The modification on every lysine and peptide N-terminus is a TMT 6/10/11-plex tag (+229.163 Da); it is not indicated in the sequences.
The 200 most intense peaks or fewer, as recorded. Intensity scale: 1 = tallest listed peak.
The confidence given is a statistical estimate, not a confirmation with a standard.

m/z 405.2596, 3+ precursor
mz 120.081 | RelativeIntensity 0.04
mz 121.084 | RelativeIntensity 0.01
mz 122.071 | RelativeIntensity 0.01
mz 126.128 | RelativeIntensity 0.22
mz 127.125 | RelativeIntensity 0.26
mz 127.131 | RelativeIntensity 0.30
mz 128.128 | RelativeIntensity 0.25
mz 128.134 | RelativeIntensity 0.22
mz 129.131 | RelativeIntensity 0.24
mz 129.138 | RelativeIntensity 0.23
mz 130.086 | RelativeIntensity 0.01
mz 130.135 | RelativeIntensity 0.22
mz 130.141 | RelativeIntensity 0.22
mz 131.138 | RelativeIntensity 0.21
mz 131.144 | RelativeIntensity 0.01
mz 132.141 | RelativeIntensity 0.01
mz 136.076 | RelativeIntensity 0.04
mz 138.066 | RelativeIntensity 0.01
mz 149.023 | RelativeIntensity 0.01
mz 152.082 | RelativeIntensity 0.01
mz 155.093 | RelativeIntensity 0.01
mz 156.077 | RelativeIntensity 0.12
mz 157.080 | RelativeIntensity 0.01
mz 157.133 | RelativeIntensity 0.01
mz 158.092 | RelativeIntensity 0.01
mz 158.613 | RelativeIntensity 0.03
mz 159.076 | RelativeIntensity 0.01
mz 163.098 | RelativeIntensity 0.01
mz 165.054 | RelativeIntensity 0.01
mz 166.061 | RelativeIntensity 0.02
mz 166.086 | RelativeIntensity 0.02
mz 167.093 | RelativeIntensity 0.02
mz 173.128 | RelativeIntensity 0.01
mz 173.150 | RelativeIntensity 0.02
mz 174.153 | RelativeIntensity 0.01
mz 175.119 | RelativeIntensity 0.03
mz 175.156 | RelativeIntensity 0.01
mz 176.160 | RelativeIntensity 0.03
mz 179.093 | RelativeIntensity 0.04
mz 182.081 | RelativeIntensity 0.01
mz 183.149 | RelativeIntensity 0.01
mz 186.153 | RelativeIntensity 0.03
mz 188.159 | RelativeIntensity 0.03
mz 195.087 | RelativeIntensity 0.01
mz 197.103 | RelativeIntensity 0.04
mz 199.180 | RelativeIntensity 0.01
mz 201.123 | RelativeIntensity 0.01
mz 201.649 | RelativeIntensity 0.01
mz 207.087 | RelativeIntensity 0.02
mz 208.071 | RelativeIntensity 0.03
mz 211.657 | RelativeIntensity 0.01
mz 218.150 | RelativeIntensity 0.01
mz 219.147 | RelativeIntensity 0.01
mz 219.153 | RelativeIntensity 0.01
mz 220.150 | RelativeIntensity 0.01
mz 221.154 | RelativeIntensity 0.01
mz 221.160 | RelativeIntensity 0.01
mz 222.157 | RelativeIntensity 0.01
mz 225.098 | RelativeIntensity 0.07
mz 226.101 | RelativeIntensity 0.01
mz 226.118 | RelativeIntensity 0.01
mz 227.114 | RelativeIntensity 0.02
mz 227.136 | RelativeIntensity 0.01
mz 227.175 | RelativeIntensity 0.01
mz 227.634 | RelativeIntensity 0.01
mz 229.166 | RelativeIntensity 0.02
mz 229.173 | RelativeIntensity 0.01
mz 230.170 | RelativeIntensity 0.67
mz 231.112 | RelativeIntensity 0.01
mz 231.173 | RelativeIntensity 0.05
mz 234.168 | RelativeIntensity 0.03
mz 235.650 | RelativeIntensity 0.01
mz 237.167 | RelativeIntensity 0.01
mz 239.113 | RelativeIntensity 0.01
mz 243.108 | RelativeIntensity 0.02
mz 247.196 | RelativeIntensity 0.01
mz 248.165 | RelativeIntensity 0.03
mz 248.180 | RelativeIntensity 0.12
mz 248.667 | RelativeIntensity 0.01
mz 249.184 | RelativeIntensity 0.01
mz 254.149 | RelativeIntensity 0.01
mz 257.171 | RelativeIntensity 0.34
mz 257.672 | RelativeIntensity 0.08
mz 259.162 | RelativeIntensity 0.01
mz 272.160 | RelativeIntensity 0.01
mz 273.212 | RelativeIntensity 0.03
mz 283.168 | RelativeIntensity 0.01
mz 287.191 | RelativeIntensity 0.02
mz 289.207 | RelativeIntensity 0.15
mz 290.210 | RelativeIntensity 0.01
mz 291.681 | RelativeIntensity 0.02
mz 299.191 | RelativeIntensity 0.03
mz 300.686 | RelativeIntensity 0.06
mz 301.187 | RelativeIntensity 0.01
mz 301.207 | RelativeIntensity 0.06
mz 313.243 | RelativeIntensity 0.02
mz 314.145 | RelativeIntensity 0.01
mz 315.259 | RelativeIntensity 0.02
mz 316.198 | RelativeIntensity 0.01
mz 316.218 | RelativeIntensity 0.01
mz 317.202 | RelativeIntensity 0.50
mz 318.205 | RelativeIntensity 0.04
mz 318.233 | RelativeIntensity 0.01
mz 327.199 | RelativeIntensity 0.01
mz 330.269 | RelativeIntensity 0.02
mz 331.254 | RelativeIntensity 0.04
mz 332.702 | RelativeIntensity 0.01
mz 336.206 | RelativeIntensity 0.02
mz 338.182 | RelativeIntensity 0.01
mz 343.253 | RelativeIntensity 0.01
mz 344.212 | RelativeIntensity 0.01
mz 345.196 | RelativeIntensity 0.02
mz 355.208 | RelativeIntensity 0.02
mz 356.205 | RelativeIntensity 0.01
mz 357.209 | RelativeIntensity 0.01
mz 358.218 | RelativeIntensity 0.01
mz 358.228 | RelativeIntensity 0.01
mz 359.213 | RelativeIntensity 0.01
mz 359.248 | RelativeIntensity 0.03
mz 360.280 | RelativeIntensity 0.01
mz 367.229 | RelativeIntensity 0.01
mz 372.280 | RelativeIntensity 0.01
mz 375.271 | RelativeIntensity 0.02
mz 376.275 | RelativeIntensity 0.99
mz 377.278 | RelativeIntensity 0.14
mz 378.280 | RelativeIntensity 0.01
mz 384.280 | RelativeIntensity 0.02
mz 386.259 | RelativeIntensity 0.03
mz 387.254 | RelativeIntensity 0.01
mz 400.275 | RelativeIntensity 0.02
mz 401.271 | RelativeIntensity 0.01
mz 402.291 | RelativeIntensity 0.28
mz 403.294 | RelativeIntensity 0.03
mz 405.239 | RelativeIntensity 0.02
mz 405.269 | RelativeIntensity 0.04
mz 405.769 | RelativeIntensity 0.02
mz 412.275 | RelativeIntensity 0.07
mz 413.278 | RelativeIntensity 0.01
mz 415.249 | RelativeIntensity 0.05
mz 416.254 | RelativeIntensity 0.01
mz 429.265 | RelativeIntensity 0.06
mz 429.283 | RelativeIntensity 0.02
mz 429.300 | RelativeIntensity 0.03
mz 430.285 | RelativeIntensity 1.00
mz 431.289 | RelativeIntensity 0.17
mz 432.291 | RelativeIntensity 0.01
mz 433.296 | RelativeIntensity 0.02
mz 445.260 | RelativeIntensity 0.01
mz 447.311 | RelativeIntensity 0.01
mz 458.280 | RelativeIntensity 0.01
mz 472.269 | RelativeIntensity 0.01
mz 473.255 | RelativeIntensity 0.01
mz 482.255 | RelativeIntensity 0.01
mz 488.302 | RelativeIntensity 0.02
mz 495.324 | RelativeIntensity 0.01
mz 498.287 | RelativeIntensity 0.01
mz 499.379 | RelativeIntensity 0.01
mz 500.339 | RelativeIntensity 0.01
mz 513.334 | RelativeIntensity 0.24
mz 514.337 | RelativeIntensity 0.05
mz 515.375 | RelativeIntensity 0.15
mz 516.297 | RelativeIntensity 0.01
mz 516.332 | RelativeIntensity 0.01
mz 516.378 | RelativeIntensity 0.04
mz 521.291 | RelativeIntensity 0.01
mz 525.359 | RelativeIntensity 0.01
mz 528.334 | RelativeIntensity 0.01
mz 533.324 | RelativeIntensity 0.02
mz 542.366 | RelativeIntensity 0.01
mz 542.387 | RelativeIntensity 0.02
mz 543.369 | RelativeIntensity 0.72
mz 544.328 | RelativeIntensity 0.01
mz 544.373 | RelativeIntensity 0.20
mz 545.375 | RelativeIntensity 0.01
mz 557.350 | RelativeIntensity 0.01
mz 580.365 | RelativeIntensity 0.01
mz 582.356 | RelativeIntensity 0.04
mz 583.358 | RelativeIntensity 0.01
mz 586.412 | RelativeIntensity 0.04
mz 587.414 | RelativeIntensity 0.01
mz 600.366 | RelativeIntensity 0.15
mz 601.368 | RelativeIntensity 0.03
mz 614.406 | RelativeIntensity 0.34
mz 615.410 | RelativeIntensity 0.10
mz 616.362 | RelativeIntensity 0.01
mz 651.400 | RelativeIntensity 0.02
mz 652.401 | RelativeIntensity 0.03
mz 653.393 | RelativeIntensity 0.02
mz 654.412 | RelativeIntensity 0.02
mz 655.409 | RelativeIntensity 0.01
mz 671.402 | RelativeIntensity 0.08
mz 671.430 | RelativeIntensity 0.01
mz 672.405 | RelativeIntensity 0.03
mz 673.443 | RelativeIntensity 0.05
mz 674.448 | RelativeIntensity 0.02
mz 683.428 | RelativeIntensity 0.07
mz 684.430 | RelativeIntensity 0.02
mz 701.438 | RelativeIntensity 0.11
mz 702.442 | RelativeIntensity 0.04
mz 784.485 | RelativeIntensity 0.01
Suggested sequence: SLLASHK [0.99]
Modified residues: only the fixed ones
Elemental formula: C49[13C]8H98N12[15N]2O14
Calculated monoisotopic mass: 1212.7596 Da
Share of listed intensity explained: 82%
Cleavages seen: 6 of 6
Protein: Transport and Golgi organization protein 1 (Tango1, Q9VMA7)
Protein's organism: Drosophila melanogaster
Precursor neutral mass: 1212.757 Da
Assigned peaks: 126.128 reporter ion | 127.125 reporter ion | 127.131 reporter ion | 128.128 reporter ion | 128.134 reporter ion | 129.131 reporter ion | 129.138 reporter ion | 130.135 reporter ion | 130.141 reporter ion | 131.138 reporter ion | 131.144 reporter ion | 132.141 reporter ion iso1 | 159.076 internal AS | 197.103 internal SH-CO | 199.180 internal LL-CO | 207.087 internal SH-H2O | 225.098 internal SH | 226.101 internal SH iso1 | 227.175 internal LL | 230.170 intact tag | 231.173 intact tag iso1 | 254.149 internal LAS-H2O | 257.171 y2²⁺ | 257.672 y2²⁺ iso1 | 272.160 internal LAS | 289.207 a1 | 290.210 a1 iso1 | 291.681 y3-H2O²⁺ | 300.686 y3²⁺ | 301.187 y3²⁺ iso1 | 317.202 b1 | 318.205 b1 iso1 | 327.199 y4-H2O²⁺ | 336.206 y4²⁺ | 359.248 y1-NH3 | 376.275 y1 | 377.278 y1 iso1 | 378.280 y1 iso2 | 402.291 a2 | 403.294 a2 iso1 | 412.275 b2-H2O | 413.278 b2-H2O iso1 | 430.285 b2 | 431.289 b2 iso1 | 432.291 b2 iso2 | 495.324 y2-H2O | 513.334 y2 | 514.337 y2 iso1 | 515.375 a3 | 516.378 a3 iso1 | 525.359 b3-H2O | 543.369 b3 | 544.373 b3 iso1 | 545.375 b3 iso2 | 582.356 y3-H2O | 583.358 y3-H2O iso1 | 586.412 a4 | 587.414 a4 iso1 | 600.366 y3 | 601.368 y3 iso1 | 614.406 b4 | 615.410 b4 iso1 | 653.393 y4-H2O | 671.402 y4 | 672.405 y4 iso1 | 673.443 a5 | 674.448 a5 iso1 | 683.428 b5-H2O | 684.430 b5-H2O iso1 | 701.438 b5 | 702.442 b5 iso1 | 784.485 y5

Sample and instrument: This sample is of Drosophila melanogaster origin. Enzyme: trypsin. The instrument was Orbitrap Fusion, and the fragmentation method was HCD.